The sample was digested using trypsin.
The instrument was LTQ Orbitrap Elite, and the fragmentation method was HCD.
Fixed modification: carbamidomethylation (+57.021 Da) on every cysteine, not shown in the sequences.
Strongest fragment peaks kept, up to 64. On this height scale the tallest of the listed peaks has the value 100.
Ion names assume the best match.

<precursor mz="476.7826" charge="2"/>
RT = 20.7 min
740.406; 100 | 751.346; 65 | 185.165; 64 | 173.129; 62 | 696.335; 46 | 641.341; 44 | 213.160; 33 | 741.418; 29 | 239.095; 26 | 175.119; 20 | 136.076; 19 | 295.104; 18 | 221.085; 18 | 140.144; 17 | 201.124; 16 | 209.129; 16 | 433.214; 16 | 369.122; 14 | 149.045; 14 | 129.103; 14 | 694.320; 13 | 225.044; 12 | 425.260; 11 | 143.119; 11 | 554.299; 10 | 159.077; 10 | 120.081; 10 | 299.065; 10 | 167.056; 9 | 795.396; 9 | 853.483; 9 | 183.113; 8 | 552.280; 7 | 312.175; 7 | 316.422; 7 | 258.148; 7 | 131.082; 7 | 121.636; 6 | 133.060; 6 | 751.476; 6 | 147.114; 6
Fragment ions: {"y1 +R": 175.119, "y2 +H": 312.175, "y3 +L": 425.260, "y4 +Q[Deamidated]": 554.299, "y5 +S": 641.341, "y6 +V": 740.406, "y7 +I": 853.483, "b2 +VI": 213.160, "a2": 185.165}
Matches:
1. VIVSQ[Deamidated]LHR	0.99
Calculated mass: 951.5502 Da | Cleavages seen: 7 of 7 | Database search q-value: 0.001 | Measured neutral mass: 951.551 Da